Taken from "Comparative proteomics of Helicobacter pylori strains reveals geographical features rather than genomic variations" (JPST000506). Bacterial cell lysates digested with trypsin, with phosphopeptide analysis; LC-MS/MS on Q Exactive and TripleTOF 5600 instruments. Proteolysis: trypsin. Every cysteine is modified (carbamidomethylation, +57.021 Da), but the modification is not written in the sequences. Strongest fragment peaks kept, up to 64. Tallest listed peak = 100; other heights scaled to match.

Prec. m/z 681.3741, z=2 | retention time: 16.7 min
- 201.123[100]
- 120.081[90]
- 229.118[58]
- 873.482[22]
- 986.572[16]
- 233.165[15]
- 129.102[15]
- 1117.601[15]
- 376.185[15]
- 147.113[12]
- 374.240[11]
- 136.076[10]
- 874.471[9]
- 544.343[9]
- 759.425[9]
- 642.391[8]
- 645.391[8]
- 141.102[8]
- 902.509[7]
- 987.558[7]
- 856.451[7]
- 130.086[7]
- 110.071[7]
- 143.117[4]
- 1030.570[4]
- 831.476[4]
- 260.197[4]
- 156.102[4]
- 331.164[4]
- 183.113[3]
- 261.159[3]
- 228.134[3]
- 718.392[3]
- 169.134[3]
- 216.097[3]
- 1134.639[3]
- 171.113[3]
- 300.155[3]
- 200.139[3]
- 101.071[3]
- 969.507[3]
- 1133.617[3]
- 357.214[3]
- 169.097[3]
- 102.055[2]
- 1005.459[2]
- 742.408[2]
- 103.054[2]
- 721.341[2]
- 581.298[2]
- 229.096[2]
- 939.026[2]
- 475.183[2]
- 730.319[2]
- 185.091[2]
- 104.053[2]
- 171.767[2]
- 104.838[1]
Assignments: 120.08: immonium F; 129.10: y1-H2O+; 130.09: y1-NH3+; 143.12: int(GL-CO); 147.11: y1+; 171.11: int(GL); 200.14: int(LN-CO); 201.12: a2+; 216.10: int(NT); 228.13: int(LN); 229.10: int(NN); 229.12: b2+; 233.17: int(LF-CO); 260.20: y2+; 261.16: int(LF); 357.21: y3-NH3+; 374.24: y3+; 376.19: b3+; 544.34: y5+; 645.39: y6+; 742.41: y7-NH3+; 759.43: y7+; 856.45: y8-NH3+; 873.48: y8+; 874.47: y8+ M+1; 986.57: y9+; 1133.62: y10+; 1134.64: y10+ M+1
Best candidate: DLFLNNTGLNLK [0.99]
Mods: none | Calculated monoisotopic mass: 1360.7351 Da | Error: -1.0 ppm | Backbone bonds with an ion: 9 of 11 | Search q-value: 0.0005 | Measured neutral mass: 1360.734 Da | Order not shown by the fragments: D1-L2, G8-L9